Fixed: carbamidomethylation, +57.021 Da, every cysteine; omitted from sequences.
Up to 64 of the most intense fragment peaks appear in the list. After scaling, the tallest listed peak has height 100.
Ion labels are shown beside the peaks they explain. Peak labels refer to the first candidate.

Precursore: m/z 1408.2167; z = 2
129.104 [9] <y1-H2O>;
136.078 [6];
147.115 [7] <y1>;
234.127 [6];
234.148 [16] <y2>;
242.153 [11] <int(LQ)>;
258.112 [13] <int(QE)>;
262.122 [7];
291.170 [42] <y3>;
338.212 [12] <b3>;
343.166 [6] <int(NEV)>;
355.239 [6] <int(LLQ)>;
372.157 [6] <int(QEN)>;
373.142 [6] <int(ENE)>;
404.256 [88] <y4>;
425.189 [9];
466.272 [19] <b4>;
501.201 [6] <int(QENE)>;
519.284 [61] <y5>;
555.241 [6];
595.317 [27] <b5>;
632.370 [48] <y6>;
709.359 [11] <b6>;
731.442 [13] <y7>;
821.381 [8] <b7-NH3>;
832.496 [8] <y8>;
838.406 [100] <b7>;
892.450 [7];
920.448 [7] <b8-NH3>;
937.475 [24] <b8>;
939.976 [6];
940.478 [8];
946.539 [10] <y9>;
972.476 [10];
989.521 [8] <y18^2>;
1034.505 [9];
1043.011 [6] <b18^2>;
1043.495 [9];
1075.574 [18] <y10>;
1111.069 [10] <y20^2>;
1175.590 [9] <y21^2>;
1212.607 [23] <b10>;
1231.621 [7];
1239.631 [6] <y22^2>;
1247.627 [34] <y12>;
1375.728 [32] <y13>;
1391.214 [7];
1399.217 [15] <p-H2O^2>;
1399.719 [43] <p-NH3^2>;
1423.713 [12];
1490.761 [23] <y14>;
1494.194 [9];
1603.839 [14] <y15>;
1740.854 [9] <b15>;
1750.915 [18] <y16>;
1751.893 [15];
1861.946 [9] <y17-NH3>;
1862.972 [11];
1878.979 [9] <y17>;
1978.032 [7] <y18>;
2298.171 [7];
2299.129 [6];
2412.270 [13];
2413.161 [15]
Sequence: (-17.03)-QLLQENEVQFLDKGDENTVIDLGSK 0.99
Modifications: cyclisation to pyroglutamate on the N-terminus | Calculated monoisotopic mass: 2814.3923 Da | Precursor mass error: +9.4 ppm | Bond coverage: 21 of 24 | From protein: Fibrinogen-like protein 1 (FGL1, Q08830) | Taxon: Homo sapiens

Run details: The sample was prepared from Homo sapiens. The sample was digested using trypsin. The peptide ions were fragmented by HCD.